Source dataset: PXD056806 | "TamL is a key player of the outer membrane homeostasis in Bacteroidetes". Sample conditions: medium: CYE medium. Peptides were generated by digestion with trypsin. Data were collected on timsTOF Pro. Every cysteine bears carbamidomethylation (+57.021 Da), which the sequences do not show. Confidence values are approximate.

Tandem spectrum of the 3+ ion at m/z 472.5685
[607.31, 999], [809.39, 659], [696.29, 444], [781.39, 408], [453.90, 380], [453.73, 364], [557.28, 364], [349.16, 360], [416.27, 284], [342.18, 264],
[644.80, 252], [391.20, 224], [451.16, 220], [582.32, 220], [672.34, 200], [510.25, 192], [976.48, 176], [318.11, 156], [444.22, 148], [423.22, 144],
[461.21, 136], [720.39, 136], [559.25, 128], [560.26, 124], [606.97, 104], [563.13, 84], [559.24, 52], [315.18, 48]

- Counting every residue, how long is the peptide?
  12 residues in total.

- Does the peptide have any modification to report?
  No reportable modification.

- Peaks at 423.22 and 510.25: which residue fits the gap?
  Gap of 87.03 observed, consistent with residue mass 87.03 for serine (S).

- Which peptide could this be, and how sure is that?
  SAREDHLPSFEK (confidence 99%)

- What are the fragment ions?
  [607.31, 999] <y5>, [809.39, 659] <b7>, [696.29, 444] <b6>, [781.39, 408] <a7>, [453.90, 380] <unknown>, [453.73, 364] <b8²⁺>, [557.28, 364] <unknown>, [349.16, 360] <unknown>, [416.27, 284] <unknown>, [342.18, 264] <unknown>,
[644.80, 252] <unknown>, [391.20, 224] <unknown>, [451.16, 220] <unknown>, [582.32, 220] <unknown>, [672.34, 200] <unknown>, [510.25, 192] <y4>, [976.48, 176] <unknown>, [318.11, 156] <unknown>, [444.22, 148] <b4>, [423.22, 144] <y3>,
[461.21, 136] <unknown>, [720.39, 136] <y6>, [559.25, 128] <b5>, [560.26, 124] <unknown>, [606.97, 104] <unknown>, [563.13, 84] <unknown>, [559.24, 52] <unknown>, [315.18, 48] <b3>